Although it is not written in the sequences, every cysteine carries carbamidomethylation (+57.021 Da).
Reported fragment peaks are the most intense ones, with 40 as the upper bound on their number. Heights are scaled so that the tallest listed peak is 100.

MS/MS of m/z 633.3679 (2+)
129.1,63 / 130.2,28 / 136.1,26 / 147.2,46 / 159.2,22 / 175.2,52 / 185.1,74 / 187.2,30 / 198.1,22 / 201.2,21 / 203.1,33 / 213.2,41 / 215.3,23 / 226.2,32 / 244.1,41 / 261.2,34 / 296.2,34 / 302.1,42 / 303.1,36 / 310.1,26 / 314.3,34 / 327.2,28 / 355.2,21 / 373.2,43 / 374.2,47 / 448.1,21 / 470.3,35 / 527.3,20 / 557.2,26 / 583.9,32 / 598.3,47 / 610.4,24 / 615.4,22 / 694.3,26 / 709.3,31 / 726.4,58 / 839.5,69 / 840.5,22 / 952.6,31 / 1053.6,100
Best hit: IVTLLQQHTGR
Chance of being right: 0.99
Other possibilities: n/a
Modified residues: none
Chemical formula: C55H96N18O16
Backbone bonds with an ion: 7 of 10
Protein: Probable phospholipid-transporting ATPase IIB (ATP9B, O43861)
Species: Homo sapiens
Ion assignments: 175.2: y1; 470.3: y4; 598.3: y5; 726.4: y6; 839.5: y7; 952.6: y8; 1053.6: y9; 527.3: y9^2; 213.2: b2; 314.3: b3; 296.2: b3-H2O; 185.1: a2; 840.5: y7 iso1

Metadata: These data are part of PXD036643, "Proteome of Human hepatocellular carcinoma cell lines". The sample was obtained from Homo sapiens. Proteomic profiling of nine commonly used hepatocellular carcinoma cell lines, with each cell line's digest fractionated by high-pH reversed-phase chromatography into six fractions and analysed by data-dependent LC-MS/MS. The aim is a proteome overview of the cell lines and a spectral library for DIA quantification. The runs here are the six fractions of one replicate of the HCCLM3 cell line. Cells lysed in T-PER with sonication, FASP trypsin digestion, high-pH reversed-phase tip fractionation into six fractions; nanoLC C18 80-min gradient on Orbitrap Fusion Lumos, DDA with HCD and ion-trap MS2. Sample conditions: run type: fraction series; strain: HCCLM3; material: cultured cells; health: hepatocellular carcinoma; medium: DMEM with 10% fetal bovine serum; extract: whole-cell lysate tryptic peptides, high-pH reversed-phase fractionated; fraction: 1. Digested with trypsin. Fragmentation = HCD. Low-resolution MS/MS; allow 0.5 m/z on fragment masses.